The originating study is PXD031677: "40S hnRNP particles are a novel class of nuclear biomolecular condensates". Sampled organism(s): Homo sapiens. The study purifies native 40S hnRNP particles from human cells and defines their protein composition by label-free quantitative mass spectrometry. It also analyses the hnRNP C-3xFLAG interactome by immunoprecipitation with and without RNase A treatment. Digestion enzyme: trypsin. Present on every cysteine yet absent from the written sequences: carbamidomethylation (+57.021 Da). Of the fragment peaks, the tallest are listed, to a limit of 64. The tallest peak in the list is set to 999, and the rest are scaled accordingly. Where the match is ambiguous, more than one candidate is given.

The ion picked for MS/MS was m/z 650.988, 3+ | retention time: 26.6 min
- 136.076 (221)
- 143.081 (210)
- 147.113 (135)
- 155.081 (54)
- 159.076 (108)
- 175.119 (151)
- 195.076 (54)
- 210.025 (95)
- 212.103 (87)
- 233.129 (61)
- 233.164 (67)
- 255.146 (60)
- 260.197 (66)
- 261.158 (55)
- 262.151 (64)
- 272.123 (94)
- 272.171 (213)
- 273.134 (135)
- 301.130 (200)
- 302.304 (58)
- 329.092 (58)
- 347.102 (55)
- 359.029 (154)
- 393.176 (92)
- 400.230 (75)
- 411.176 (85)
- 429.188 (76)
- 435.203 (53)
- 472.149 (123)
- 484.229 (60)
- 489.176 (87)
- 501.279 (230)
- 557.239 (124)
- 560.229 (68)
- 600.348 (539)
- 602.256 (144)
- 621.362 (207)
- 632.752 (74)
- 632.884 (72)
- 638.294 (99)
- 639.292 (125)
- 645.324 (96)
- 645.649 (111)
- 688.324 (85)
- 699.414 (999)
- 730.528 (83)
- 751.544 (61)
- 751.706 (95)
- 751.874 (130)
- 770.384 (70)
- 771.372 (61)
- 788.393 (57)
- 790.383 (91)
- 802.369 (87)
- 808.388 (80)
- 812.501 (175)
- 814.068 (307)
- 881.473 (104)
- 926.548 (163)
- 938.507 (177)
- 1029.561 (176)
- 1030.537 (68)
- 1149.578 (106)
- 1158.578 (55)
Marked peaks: {"147.113": "y1+ +K", "260.197": "y2+ +L", "621.362": "y5+ +PYT", "881.473": "y7+ +PY", "938.507": "y8+ +G", "301.130": "b2+ +HY", "429.188": "b3+ +Q", "560.229": "b4+ +M", "688.324": "b5+ +K", "802.369": "b6+ +N", "411.176": "b3-H2O+", "393.176": "b6-NH3++", "273.134": "a2+", "136.076": "immonium Y"}
Call: HYQMKNPNGPYPYTLK (99%)
Mods: none | Elemental formula: C90H131N23O24S | Calculated mass: 1949.9458 Da | Matched intensity: 21% | Backbone bonds with an ion: 10 of 15 | Organism: Homo sapiens | Precursor neutral mass: 1949.942 Da